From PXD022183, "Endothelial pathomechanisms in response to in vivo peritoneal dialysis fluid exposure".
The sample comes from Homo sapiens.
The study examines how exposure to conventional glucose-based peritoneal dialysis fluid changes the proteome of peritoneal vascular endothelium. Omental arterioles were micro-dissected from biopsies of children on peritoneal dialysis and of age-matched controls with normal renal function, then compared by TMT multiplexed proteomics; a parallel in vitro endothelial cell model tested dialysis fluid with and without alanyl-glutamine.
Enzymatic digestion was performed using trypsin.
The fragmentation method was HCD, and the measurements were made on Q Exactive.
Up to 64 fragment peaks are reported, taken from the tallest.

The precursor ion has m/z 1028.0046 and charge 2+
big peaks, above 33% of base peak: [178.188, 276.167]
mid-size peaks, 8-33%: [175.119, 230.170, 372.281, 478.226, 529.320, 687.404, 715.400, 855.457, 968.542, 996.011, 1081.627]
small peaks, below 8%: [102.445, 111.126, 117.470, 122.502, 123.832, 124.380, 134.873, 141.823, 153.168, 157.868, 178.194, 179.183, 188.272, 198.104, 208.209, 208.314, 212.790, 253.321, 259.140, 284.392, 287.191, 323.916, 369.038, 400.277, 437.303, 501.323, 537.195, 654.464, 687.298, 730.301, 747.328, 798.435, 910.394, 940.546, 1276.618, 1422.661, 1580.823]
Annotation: 175.119 -> y_1, 230.170 -> intact tag, 259.140 -> y_2-NH3, 276.167 -> y_2, 287.191 -> b_1, 372.281 -> a_2, 400.277 -> b_2, 478.226 -> y_4, 501.323 -> a_3, 529.320 -> b_3, 687.404 -> a_4, 715.400 -> b_4, 730.301 -> y_7-NH3, 747.328 -> y_7, 798.435 -> b_5-CH4SO, 855.457 -> b_6-CH4SO, 910.394 -> y_8, 968.542 -> b_7-CH4SO, 996.011 -> precursor-CH4SO^2+, 1081.627 -> b_8-CH4SO, 1276.618 -> y_12-CH4SO
Possible sequences:
* [+229.1629]-GLEWM[+15.9949]GIIYPGDSDTR	99%
PTMs: a TMT 6/10/11-plex tag on the N-terminus and oxidation on M5
Elemental formula: C88[13C]4H140N21[15N]O29S
Calculated monoisotopic mass: 2053.9982 Da
Matched intensity: 55%
Source protein: Immunoglobulin heavy variable 5-51 (IGHV5-51, A0A0C4DH38)
Precursor neutral mass: 2053.995 Da
Order not shown by the fragments: M5-I8, P10-D12, S13-D14